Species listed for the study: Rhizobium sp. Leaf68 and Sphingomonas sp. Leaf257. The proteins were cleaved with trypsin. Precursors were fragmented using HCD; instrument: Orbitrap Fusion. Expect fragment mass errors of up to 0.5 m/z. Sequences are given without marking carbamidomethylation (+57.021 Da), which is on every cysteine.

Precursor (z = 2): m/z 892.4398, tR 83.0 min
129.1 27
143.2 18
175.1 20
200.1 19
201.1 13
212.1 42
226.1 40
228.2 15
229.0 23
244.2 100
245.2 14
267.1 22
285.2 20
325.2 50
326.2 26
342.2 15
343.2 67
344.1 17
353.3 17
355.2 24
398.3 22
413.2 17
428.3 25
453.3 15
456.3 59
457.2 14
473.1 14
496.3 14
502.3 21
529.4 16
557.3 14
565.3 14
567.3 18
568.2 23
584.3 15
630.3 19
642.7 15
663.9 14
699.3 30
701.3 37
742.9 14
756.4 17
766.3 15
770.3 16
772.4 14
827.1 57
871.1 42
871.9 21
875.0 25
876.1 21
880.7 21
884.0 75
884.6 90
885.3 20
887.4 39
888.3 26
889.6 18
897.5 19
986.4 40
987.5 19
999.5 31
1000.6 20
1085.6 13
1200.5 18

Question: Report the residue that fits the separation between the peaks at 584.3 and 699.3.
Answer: The distance between the peaks is 115.0, which fits the residue mass of aspartate (D), 115.0.

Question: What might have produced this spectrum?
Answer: MPNLQDVVWAQEEPK, confident, 99%

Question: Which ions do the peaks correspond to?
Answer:
244.2  y2
343.2  b3
456.3  b4
827.1  y14^2+
325.2  b3-H2O
986.4  y8
226.1  y2-H2O
887.4  y7
701.3  y6
699.3  b6
129.1  y1-H2O
888.3  y7 13C
428.3  a4
229.0  b2
502.3  y4
987.5  y8 13C
630.3  y5
897.5  b8
567.3  b5-NH3
1200.5  y10
584.3  b5
457.2  b4 13C
1085.6  y9

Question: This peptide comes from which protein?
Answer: 2-oxoglutarate dehydrogenase E1 component (HKX05_14810, A0A7Y7UR48, Sphingomonas sanguinis), residues 898 to 912; number of other genes with the same peptide: 2.